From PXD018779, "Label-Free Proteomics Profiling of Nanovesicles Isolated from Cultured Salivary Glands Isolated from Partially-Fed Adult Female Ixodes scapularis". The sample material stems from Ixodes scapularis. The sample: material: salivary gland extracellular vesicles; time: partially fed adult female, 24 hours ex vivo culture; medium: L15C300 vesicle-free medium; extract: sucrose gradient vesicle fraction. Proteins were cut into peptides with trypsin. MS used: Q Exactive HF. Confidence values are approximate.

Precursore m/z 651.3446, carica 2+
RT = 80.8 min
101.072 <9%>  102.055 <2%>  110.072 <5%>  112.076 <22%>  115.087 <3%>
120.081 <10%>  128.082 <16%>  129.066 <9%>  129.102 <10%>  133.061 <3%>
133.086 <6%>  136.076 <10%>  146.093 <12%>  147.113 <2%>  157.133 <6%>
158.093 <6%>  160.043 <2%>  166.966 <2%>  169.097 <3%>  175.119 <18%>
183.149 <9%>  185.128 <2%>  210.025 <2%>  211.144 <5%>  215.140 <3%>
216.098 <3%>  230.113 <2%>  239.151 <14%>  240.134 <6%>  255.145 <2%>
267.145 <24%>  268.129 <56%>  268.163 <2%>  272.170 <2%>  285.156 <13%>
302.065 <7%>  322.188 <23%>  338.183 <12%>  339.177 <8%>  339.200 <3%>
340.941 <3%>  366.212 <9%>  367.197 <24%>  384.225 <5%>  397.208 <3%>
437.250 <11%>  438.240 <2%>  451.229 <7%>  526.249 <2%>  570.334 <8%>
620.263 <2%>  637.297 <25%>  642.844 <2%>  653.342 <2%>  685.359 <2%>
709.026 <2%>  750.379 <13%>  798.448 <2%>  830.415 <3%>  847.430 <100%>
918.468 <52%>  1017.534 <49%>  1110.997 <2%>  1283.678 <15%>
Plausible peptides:
1) QK[+27.9949]VAPLGEEFR	90%
Molecular formula: C58H92N16O18
Precursor mass error: -2.2 ppm
Matched intensity: 69%
Cleavages seen: 8 of 10
Protein: Apolipoprotein A-I (APOA1, P15497)
Position in protein: 140-150
Precursor neutral mass: 1300.675 Da
Residues the ladder does not order: Q1-K2, G7-E8
Fragment annotation: a1 (101.07), immonium E (102.06), immonium F (120.08), y1-NH3 (158.09), AP internal (169.10), y1 (175.12), PL-CO internal (183.15), PL internal (211.14), b2-H2O (267.15), b2-NH3 (268.13), b2 (285.16), y2 (322.19), APLG internal (339.20), b3-H2O (366.21), b3-NH3 (367.20), b3 (384.23), PLGE internal (397.21), b4-H2O (437.25), b4-NH3 (438.24), y3 (451.23), PLGEE internal (526.25), y5-NH3 (620.26), y5 (637.30), y6 (750.38), y7 (847.43), y8 (918.47), y9 (1017.53)